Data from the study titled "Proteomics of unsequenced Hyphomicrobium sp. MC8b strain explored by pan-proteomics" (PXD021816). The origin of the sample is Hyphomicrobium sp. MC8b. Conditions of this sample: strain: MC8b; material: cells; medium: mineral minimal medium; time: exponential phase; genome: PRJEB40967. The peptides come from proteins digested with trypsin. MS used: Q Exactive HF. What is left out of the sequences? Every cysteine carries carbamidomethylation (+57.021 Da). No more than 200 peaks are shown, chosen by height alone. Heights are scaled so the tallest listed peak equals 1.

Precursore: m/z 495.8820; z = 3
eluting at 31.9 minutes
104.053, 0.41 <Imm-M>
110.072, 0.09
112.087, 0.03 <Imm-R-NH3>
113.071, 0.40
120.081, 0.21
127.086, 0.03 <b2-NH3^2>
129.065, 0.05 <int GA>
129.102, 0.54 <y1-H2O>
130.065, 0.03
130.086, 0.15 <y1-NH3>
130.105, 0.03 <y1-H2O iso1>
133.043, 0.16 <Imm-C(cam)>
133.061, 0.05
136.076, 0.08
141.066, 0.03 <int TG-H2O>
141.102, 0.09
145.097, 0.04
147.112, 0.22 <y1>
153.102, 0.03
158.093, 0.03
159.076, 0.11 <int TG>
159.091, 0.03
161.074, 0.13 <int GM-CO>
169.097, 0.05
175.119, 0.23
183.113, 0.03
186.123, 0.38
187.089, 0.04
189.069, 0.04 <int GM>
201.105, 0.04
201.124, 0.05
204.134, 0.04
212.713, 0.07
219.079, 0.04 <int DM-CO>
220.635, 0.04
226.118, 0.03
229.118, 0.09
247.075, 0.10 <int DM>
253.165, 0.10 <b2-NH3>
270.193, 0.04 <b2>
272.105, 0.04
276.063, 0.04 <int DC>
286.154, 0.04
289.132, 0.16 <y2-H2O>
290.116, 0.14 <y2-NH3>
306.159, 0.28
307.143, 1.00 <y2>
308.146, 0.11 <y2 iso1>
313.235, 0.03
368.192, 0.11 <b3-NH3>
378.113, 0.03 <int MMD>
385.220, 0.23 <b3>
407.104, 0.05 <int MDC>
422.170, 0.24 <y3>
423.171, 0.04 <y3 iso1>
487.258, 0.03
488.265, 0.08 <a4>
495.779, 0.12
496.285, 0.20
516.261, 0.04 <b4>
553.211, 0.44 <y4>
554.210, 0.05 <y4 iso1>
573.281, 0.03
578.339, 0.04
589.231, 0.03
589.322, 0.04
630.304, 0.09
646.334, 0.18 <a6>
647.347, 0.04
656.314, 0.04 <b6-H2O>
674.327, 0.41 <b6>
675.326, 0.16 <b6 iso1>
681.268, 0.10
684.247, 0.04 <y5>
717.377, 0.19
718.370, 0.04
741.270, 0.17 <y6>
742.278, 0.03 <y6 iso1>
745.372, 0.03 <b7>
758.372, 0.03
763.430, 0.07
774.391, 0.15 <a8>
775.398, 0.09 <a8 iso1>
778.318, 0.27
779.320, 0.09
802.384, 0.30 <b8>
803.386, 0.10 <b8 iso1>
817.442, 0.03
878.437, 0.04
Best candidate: LRDMTGAGMMDCK
Est. probability: 0.98
Modified residues: only the fixed ones; Formula: C57H100N18O20S4; Calculated monoisotopic mass: 1484.6244 Da; Precursor error: -0.2 ppm; Explained intensity: 62%; Bonds covered: 10 of 12; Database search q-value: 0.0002; Order not fixed by the main ion series: L1-R2, T5-G6